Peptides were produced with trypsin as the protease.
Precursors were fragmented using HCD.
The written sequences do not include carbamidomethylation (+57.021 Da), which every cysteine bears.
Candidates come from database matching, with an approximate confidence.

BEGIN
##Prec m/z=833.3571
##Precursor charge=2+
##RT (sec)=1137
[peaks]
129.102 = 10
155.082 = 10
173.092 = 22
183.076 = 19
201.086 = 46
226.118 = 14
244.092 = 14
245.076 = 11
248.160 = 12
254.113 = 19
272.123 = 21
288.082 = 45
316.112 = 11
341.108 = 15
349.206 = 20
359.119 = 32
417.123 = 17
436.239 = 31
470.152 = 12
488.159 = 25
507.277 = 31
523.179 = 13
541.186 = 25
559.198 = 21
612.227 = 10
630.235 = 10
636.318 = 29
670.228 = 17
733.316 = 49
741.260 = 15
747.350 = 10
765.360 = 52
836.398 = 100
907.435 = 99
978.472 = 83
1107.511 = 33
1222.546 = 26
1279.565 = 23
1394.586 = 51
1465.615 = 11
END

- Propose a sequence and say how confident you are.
  EAAN[+0.9840]GDEAAAEEASTTK - near certain, 99%

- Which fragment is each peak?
  129.10  y1-H2O
173.09  a2
183.08  b2-H2O
201.09  b2
244.09  internal AN[+0.9840]G
245.08  internal DE
248.16  y2
254.11  b3-H2O
272.12  b3
288.08  internal N[+0.9840]GD
316.11  internal DEA
349.21  y3
359.12  internal AN[+0.9840]GD
417.12  internal N[+0.9840]GDE
436.24  y4
507.28  y5
541.19  b6-H2O
559.20  b6
636.32  y6
670.23  b7-H2O
733.32  y15++
741.26  b8-H2O
747.35  y7-H2O
765.36  y7
836.40  y8
907.44  y9
978.47  y10
1107.51  y11
1222.55  y12
1279.57  y13
1394.59  y14
1465.62  y15

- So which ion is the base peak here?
  At m/z 836.398: y8, corresponding to the last 8 residues (AEEASTTK), charge 1+.

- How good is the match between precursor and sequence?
  The theoretical m/z is 833.3579, which gives an error of -1.0 ppm.

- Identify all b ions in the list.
  b2, b3 and b6.